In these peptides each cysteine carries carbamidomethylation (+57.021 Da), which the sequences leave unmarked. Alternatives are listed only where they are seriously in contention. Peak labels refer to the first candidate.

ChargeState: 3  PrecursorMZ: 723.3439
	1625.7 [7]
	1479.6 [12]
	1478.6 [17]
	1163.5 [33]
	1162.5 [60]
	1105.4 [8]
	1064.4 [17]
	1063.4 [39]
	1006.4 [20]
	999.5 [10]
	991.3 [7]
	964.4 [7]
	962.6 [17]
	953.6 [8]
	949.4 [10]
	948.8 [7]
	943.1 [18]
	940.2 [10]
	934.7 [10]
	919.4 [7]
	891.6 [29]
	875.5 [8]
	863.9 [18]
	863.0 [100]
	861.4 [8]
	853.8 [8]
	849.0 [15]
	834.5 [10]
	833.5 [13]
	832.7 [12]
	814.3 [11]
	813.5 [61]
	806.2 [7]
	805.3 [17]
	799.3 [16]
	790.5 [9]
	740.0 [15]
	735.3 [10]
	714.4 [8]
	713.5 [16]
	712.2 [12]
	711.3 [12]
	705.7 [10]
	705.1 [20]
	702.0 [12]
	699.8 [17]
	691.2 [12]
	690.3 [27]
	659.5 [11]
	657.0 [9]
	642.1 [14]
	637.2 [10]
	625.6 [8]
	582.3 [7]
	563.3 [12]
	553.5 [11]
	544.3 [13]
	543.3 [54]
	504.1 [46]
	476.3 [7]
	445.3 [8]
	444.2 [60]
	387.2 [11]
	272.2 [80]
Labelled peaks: y2 (272.2), y3 (387.2), y4 (444.2), y5 (543.3), y6 (690.3), y7 (805.3), y8 (919.4), y9 (1006.4), y10 (1105.4), y10++ (553.5), y15++ (832.7), y17++ (943.1), y18++ (999.5), b5 (504.1), b9 (964.4), b10 (1063.4), b11 (1162.5), b12++ (625.6), b14 (1478.6), b14++ (740.0), b15 (1625.7), b15++ (813.5), b16++ (863.0), b17++ (891.6), b18++ (949.4), b16-H2O++ (853.8), a5 (476.3), y4 M+1 (445.3), y5 M+1 (544.3), y6 M+1 (691.2), y7 M+1 (806.2), b10 M+1 (1064.4), b11 M+1 (1163.5), b14 M+1 (1479.6)
Top hit: GILGYTEDDVVSNDFVGDPR
Confidence: 99%
PTMs: none | Formula: C94H142N24O35 | Theoretical neutral mass: 2167.0069 Da | Matched intensity: 71% | Cleavages seen: 13 of 19 | Protein: Glyceraldehyde-3-phosphate dehydrogenase (KP509_08G060200, A0A8T2U630) | Location: 364-383 | Observed mass: 2167.010 Da | Order not shown by the fragments: G1-I2, G4-Y5, T6-D9, P19-R20

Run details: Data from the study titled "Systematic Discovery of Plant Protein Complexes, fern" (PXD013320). Source organism: Ceratopteris richardii. Conditions of this sample: run type: fraction series; material: frond extract; extract: native extract, size exclusion chromatography. Enzyme: trypsin. Measured on Orbitrap Fusion. Fragment tolerance: 0.5 m/z.